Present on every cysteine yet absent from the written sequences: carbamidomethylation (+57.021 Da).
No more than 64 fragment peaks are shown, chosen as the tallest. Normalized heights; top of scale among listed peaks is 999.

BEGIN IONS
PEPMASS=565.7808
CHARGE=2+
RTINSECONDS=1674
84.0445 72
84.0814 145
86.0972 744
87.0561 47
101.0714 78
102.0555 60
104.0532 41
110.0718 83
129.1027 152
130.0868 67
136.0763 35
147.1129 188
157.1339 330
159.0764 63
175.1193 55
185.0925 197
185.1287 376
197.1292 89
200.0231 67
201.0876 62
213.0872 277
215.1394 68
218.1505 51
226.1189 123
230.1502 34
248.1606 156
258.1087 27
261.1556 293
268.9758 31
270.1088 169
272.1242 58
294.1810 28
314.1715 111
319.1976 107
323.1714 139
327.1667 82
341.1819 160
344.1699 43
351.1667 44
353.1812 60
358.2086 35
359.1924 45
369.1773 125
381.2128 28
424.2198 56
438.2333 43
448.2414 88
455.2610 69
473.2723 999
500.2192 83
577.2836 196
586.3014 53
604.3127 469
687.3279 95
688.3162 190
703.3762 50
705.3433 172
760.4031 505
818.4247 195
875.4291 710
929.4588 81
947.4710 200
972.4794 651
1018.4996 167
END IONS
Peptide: SAPDGVMPQTK
Reliability: 99%
Not ruled out: none
Formula: C47H79N13O17S
Calculated mass: 1129.5438 Da
Mass error: +2.9 ppm
Share of listed intensity explained: 55%
Bond coverage: 8 of 10
Source protein: Elongation factor Tu (tufA, A0A0B7GXP9)
Residues: 107-117
Ions assigned:
- immonium Q-NH3, 84.04
- immonium K-NH3, 84.08
- immonium Q, 101.07
- immonium M, 104.05
- y1-H2O+, 129.10
- y1-NH3+, 130.09
- y1+, 147.11
- b2+, 159.08
- int PD-CO, 185.09
- int PD, 213.09
- int PQ, 226.12
- y2-H2O+, 230.15
- y2+, 248.16
- int PDG, 270.11
- int DGV, 272.12
- int PQT, 327.17
- y3-H2O+, 358.21
- y3-NH3+, 359.19
- int PDGV, 369.18
- y4-H2O+, 455.26
- y4+, 473.27
- int PDGVM, 500.22
- y5-H2O+, 586.30
- y5+, 604.31
- y6+, 703.38
- y7+, 760.40
- y8+, 875.43
- y9+, 972.48

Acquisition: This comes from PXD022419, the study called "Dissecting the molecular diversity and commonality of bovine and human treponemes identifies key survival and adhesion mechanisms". Recorded for this sample: organism: Treponema phagedenis; material: cell pellet. Proteins were digested with trypsin. Instrument used: Q Exactive.